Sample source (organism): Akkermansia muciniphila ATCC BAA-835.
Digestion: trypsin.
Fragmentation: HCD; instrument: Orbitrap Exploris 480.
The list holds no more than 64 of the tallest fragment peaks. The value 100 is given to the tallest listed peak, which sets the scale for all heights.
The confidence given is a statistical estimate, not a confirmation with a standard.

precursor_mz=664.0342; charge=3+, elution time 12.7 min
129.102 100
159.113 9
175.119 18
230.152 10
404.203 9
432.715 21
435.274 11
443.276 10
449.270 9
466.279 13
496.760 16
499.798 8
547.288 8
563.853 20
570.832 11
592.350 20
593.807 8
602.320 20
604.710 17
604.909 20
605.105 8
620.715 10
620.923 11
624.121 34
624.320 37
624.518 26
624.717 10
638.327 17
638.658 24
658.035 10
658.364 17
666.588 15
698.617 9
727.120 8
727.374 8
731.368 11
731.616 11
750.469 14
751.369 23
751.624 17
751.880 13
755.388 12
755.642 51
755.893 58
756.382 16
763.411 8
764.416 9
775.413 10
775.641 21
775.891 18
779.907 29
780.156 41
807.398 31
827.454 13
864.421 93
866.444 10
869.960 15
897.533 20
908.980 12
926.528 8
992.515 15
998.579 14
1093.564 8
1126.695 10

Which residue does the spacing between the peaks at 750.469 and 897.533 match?
The gap equals 147.064 and corresponds to phenylalanine (F), which has a residue mass of 147.068.

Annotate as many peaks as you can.
175.12  y1
466.28  y3
807.40  y6
404.20  y6(2+)
864.42  y7
432.72  y7(2+)
992.52  y8
496.76  y8(2+)
1093.56  y9
547.29  y9(2+)
443.28  b4
750.47  b7
897.53  b8
449.27  b8(2+)
998.58  b9
499.80  b9(2+)
592.35  b11(2+)
658.04  prec-H2O(3+)
658.36  prec-NH3(3+)

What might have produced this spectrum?
  TGKRPPIFTKGPEDYKR: secure

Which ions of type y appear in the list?
y1, y3, y6, y7, y8 and y9.

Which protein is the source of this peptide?
Glycosyl hydrolase family 109 protein 1 (Amuc_0017, B2UL75), residues 123 to 139.

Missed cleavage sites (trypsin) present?
3 found, after K3, K10 and K16.